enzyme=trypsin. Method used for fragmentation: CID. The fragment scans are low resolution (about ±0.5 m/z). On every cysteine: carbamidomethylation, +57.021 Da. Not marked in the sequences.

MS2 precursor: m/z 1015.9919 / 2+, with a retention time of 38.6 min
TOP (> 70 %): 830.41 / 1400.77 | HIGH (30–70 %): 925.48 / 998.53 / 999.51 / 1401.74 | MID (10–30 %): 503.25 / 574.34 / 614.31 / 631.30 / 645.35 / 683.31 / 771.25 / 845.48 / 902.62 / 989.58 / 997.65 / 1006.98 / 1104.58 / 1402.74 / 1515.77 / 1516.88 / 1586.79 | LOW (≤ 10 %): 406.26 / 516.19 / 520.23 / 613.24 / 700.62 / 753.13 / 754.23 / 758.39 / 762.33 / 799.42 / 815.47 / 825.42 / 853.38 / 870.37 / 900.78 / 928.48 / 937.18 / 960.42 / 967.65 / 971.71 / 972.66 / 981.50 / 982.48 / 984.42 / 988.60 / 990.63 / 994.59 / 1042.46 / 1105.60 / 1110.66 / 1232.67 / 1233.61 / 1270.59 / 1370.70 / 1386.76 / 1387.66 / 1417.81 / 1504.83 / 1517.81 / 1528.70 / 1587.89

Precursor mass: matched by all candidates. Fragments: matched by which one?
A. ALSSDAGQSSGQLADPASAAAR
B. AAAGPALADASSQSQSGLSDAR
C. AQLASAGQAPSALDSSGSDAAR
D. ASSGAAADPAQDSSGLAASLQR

D, peptide ASSGAAADPAQDSSGLAASLQR. b and y ion matches: 1 for A, 0 for B, 2 for C and 20 for D.

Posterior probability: 99%
Labelled peaks: 503.25 is y4 | 516.19 is b7 | 574.34 is y5 | 613.24 is b8-H2O | 614.31 is b8-NH3 | 631.30 is b8 | 645.35 is y6 | 799.42 is b10 | 815.47 is y8 | 902.62 is y9 | 937.18 is y20²⁺ | 989.58 is y10 | 990.63 is y10 iso1 | 1006.98 is prec-H2O²⁺ | 1042.46 is b12 | 1104.58 is y11 | 1105.60 is y11 iso1 | 1232.67 is y12 | 1233.61 is y12 iso1 | 1386.76 is b16 | 1400.77 is y14 | 1401.74 is y14 iso1 | 1515.77 is y15 | 1516.88 is y15 iso1 | 1528.70 is b18 | 1586.79 is y16 | 1587.89 is y16 iso1